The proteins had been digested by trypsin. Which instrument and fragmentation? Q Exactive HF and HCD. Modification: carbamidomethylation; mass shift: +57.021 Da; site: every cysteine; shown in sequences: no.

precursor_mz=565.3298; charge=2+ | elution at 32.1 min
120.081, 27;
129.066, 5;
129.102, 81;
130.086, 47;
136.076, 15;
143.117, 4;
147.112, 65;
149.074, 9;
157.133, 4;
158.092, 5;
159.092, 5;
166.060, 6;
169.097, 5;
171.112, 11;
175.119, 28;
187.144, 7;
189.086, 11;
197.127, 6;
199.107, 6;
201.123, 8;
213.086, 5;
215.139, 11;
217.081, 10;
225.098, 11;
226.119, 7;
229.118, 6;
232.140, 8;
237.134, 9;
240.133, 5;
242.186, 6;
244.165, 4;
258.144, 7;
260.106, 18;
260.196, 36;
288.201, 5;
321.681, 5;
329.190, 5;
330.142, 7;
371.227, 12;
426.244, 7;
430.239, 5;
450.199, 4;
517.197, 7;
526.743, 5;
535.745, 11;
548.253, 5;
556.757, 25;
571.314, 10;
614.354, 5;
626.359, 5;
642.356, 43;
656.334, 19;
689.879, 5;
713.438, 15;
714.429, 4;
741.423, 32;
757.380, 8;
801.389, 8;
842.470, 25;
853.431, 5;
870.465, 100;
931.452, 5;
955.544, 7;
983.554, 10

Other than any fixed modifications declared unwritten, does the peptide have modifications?
Negative.

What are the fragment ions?
129.102: y1-H2O; 130.086: y1-NH3; 143.117: AV-CO internal; 147.112: y1; 171.112: AV internal; 187.144: TL-CO internal; 197.127: TL-H2O internal; 201.123: VE-CO internal; 215.139: TL internal; 229.118: VE internal; 242.186: y2-H2O; 260.196: y2; 321.681: b6++; 329.190: a3; 371.227: y3-H2O; 571.314: b5; 642.356: b6; 741.423: b7; 842.470: a8; 853.431: b8-NH3; 870.465: b8; 955.544: y9-H2O; 983.554: b9

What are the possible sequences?
RAETLAVEIK
Confidence: 0.99

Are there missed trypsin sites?
1; cleavage was missed after R1.